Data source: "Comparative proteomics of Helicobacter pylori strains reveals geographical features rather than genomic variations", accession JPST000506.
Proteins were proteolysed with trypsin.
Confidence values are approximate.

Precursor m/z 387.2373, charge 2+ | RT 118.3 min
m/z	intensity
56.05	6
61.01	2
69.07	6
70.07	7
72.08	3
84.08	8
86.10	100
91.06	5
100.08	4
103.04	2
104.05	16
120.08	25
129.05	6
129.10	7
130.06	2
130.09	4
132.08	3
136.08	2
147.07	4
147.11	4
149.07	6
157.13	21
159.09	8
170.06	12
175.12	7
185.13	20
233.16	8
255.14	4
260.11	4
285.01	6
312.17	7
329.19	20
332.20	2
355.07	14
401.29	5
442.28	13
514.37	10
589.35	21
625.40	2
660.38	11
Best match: IAFIGPR, probability 0.50; alternatively LAFIGPR, probability 0.50
Labelled peaks, taking the likeliest candidate:
56.05	6	unassigned
61.01	2	unassigned
69.07	6	unassigned
70.07	7	imm(P)
72.08	3	unassigned
84.08	8	unassigned
86.10	100	imm(L/I)
91.06	5	unassigned
100.08	4	unassigned
103.04	2	unassigned
104.05	16	unassigned
120.08	25	imm(F)
129.05	6	unassigned
129.10	7	unassigned
130.06	2	unassigned
130.09	4	unassigned
132.08	3	unassigned
136.08	2	unassigned
147.07	4	unassigned
147.11	4	unassigned
149.07	6	unassigned
157.13	21	a2
159.09	8	unassigned
170.06	12	unassigned
175.12	7	y1
185.13	20	b2
233.16	8	unassigned
255.14	4	y2-NH3
260.11	4	unassigned
285.01	6	unassigned
312.17	7	y3-NH3
329.19	20	y3
332.20	2	b3
355.07	14	unassigned
401.29	5	unassigned
442.28	13	y4
514.37	10	unassigned
589.35	21	y5
625.40	2	unassigned
660.38	11	y6